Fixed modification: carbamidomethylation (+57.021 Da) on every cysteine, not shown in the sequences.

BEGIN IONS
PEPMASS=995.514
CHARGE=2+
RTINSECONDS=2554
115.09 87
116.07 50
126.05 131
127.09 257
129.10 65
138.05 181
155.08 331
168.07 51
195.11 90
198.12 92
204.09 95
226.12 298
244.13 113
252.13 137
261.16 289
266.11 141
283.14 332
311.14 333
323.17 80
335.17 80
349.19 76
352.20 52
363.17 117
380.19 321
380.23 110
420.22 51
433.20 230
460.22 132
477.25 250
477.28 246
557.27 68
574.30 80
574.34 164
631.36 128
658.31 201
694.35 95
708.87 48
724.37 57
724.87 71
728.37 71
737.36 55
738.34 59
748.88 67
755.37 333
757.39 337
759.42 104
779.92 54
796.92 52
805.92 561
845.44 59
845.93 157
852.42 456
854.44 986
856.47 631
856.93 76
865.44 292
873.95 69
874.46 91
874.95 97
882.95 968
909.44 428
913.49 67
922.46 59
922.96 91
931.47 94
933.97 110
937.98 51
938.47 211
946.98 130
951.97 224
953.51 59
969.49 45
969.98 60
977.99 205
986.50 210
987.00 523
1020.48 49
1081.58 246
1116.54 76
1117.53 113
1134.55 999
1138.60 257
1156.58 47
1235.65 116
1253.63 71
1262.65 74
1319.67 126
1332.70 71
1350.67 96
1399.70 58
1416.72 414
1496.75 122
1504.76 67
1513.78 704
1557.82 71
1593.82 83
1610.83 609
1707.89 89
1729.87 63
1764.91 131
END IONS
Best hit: PQGPPPPGKPQGPPPQGDNK, probability 0.99
Calculated mass: 1989.0068 Da
Matched intensity: 84%
Cleavages seen: 17 of 19
Source protein: Basic salivary proline-rich protein 2 (PRB2, P02812)
Protein's organism: Homo sapiens
Identified fragments:
1134.55	y_11
854.44	y_17^2+
882.95	y_18^2+
1513.78	y_15
856.47	b_9
1610.83	y_16
805.92	y_16^2+
987.00	p-17^2+
852.42	y_8
909.44	y_9
1416.72	y_14
757.39	y_15^2+
755.37	y_7
283.14	b_3
155.08	internal GP
380.19	b_4
226.12	b_2
865.44	b_18^2+
261.16	y_2
1138.60	b_12
127.09	internal GP-28
477.25	b_5
477.28	internal PPPGK
1081.58	b_11
433.20	y_4
938.47	y_19-17^2+
986.50	p-18^2+
658.31	y_6
845.93	y_17-17^2+
266.11	b_3-17
252.13	internal GPP
460.22	b_5-17
1764.91	y_18
946.98	y_19^2+
1319.67	y_13
1496.75	y_15-17
363.17	b_4-17
1235.65	b_13
1117.53	y_11-17
244.13	y_2-17
380.23	internal PPGK
198.12	a_2
874.46	y_18-18^2+ iso1
922.96	b_19^2+ iso1
195.11	internal PP
1707.89	y_17
574.30	b_6
323.17	internal PPQ
349.19	internal GPPP
1116.54	y_11-18
856.93	b_18-17^2+
1262.65	y_12
728.37	b_8
1332.70	b_14
1557.82	b_16
873.95	y_18-18^2+
557.27	b_6-17
748.88	y_15-17^2+
129.10	y_1-18
1729.87	b_18
922.46	b_19^2+
953.51	b_10
738.34	y_7-17
845.44	y_17-18^2+
1399.70	y_14-17
737.36	y_7-18
796.92	y_16-18^2+
352.20	a_4
420.22	internal PPPQ
937.98	y_19-18^2+
1020.48	y_10-17
708.87	y_14^2+

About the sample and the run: The biological source of the sample is Homo sapiens. Sample conditions: material: stimulated saliva; extract: LysC and trypsin digest; method: nano-LC C18 reversed phase, Q Exactive HF, top12 DDA HCD. Digest: trypsin. Acquired with HCD fragmentation.